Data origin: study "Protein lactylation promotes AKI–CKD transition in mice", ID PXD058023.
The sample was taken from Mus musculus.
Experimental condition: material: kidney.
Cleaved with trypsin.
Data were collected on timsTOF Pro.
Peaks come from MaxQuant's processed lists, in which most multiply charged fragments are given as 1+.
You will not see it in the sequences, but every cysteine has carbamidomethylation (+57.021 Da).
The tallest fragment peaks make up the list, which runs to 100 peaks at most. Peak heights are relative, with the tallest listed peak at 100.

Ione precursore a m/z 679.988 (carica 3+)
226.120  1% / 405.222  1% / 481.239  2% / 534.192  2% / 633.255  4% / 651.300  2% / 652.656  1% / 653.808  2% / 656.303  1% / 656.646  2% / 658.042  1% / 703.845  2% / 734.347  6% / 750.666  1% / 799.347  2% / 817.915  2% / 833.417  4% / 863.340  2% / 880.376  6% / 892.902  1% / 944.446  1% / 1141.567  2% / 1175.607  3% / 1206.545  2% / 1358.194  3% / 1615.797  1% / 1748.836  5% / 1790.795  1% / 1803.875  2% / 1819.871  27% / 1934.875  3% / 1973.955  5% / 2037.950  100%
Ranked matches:
#1 AM(ox)ADEVTEK(hib)QVYDAHTK	high, 90%
Elemental formula: C86H136N22O33S
Share of listed intensity explained: 81%
Bond coverage: 10 of 16
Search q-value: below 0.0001
Protein: Caveolin-1 (Cav1, P49817)
Location: 31-47
Species: Mus musculus
Matched peaks: 226.120 b3-CH4SO+, 481.239 y8++, 534.192 b5+, 633.255 b6+, 656.303 y16+++, 734.347 y6+, 799.347 b8-CH4SO+, 833.417 y7+, 863.340 b8+, 944.446 y8-NH3+, 1175.607 y9+, 1615.797 y13-H2O+, 1748.836 y14+, 1790.795 b15+, 1819.871 y15+, 2037.950 prec+